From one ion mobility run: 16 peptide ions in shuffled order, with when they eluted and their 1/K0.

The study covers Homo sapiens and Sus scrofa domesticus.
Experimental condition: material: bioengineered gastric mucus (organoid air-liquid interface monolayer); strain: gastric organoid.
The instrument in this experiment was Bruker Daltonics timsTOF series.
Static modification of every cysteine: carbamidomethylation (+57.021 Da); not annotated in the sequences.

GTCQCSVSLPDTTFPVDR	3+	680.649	40.0	0.836
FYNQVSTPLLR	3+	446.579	36.2	0.794
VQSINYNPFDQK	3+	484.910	34.1	0.761
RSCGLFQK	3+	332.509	11.5	0.664
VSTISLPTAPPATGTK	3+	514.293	33.0	0.853
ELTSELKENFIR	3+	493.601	35.8	0.791
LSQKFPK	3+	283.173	10.4	0.636
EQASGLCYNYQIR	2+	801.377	28.8	0.986
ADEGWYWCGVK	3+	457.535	36.8	0.717
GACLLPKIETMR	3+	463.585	35.4	0.755
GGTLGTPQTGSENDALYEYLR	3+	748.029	45.6	0.928
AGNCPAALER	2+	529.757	11.4	0.810
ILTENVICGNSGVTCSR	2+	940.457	30.8	1.102
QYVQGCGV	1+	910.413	15.1	1.065
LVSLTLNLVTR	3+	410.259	48.6	0.749
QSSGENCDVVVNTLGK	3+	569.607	25.8	0.829